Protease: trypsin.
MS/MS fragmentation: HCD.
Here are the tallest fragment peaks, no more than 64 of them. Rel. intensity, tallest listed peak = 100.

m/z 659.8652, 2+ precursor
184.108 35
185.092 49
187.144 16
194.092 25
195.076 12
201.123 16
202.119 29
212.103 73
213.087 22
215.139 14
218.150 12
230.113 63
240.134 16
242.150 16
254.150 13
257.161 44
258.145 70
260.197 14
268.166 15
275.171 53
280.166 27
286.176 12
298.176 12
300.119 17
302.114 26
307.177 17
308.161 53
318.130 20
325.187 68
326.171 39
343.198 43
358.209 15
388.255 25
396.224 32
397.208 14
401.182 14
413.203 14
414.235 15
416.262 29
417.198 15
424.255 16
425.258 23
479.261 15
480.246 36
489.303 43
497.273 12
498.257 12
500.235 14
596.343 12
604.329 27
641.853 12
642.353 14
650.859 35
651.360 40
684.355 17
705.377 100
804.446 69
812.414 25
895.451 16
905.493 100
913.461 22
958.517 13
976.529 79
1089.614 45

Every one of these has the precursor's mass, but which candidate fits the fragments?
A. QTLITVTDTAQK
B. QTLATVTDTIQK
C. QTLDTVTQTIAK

Choice B (QTLATVTDTIQK). Matched b and y ions per candidate: 5 for A, 12 for B and 5 for C.

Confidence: near certain
Fragment matches:
| m/z | ion |
|---|---|
| 187.144 | internal TL-CO |
| 201.123 | internal TV |
| 202.119 | a2+ |
| 212.103 | b2-H2O+ |
| 213.087 | b2-NH3+ |
| 215.139 | internal TL |
| 230.113 | b2+ |
| 242.150 | internal IQ |
| 257.161 | y2-H2O+ |
| 258.145 | y2-NH3+ |
| 268.166 | internal TLA-H2O |
| 275.171 | y2+ |
| 286.176 | internal TLA |
| 300.119 | internal TDT-H2O |
| 318.130 | internal TDT |
| 325.187 | b3-H2O+ |
| 326.171 | b3-NH3+ |
| 343.198 | b3+ |
| 388.255 | y3+ |
| 396.224 | b4-H2O+ |
| 397.208 | b4-NH3+ |
| 414.235 | b4+ |
| 417.198 | internal TVTD |
| 489.303 | y4+ |
| 497.273 | b5-H2O+ |
| 498.257 | b5-NH3+ |
| 596.343 | b6-H2O+ |
| 604.329 | y5+ |
| 650.859 | precursor-H2O++ |
| 651.360 | precursor-H2O++ isotope |
| 705.377 | y6+ |
| 804.446 | y7+ |
| 812.414 | b8-H2O+ |
| 905.493 | y8+ |
| 913.461 | b9-H2O+ |
| 958.517 | y9-H2O+ |
| 976.529 | y9+ |
| 1089.614 | y10+ |